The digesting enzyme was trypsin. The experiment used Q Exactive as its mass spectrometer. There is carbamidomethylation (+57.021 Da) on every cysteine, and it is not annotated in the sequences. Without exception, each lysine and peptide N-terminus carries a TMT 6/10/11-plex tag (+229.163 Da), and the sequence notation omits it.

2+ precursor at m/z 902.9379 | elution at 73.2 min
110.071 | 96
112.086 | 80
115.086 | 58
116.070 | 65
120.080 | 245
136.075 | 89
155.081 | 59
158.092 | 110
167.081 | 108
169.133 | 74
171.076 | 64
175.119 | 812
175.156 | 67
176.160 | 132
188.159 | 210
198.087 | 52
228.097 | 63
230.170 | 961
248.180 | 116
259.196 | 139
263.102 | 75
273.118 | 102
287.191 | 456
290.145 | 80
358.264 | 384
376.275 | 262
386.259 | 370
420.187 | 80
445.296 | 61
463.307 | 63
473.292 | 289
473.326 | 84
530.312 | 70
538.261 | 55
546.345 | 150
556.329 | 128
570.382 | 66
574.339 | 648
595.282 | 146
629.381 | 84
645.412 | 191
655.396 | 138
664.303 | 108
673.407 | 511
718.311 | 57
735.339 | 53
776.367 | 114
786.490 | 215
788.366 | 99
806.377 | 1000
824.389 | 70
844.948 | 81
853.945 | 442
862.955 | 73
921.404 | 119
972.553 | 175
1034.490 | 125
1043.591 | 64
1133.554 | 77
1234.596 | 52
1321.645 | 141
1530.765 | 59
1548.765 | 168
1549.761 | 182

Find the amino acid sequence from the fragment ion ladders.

The uncharged mass of the precursor at m/z 902.9379 (2+) is 1803.861 Da.

Start at 19.018 (water plus a proton) and follow the y series from the C-terminus:
y1 175.119: +156.101 = R
y2 290.145: +115.026 = D
y4 538.261: +248.116 = tentatively F + T, order unknown
y5 595.282: +57.021 = G
What is left from the last y ion to MH+: 1209.59 = unidentified residues

Start at 1.007 (a proton) and follow the b series from the N-terminus:
b1 287.191: +286.184 = G with the terminal +229.16
b2 386.259: +99.068 = V
b3 473.292: +87.033 = S
b4 574.339: +101.047 = T
b5 673.407: +99.068 = V
b6 786.490: +113.083 = L/I
b ion 972.553: +186.063 = tentatively W, or A + D, or E + G, order unknown
b ion 1043.591: +71.038 = A

From b 1043.591, y 595.282 and the neutral mass: 167.00 = S(+79.97)

Reading, N- to C-terminus: GVSTVL<gap 186.063>AS[+79.9663]G<gap 248.116>DR (unresolved stretches are given as masses). L is written for L/I.

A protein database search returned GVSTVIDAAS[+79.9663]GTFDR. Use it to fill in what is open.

DA weighs 186.064, for the gap of 186.063.
TF weighs 248.116, for the gap of 248.116.
Its calculated mass is 1803.861 Da, and the precursor gives 1803.861.

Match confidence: very high, 99%
Assignments: 112.086 (Imm-R-NH3); 120.080 (Imm-F); 158.092 (y1-NH3); 175.119 (y1); 230.170 (whole tag); 259.196 (a1); 263.102 (int FD); 273.118 (y2-NH3); 287.191 (b1); 290.145 (y2); 358.264 (a2); 386.259 (b2); 420.187 (y3-NH3); 445.296 (a3); 473.292 (b3); 538.261 (y4); 546.345 (a4); 556.329 (b4-H2O); 574.339 (b4); 595.282 (y5); 645.412 (a5); 655.396 (b5-H2O); 664.303 (y6-H3PO4); 673.407 (b5); 735.339 (y7-H3PO4); 786.490 (b6); 806.377 (y8-H3PO4); 853.945 (precursor-H3PO4++); 921.404 (y9-H3PO4); 972.553 (b8); 1034.490 (y10-H3PO4); 1043.591 (b9); 1133.554 (y11-H3PO4); 1234.596 (y12-H3PO4); 1321.645 (y13-H3PO4)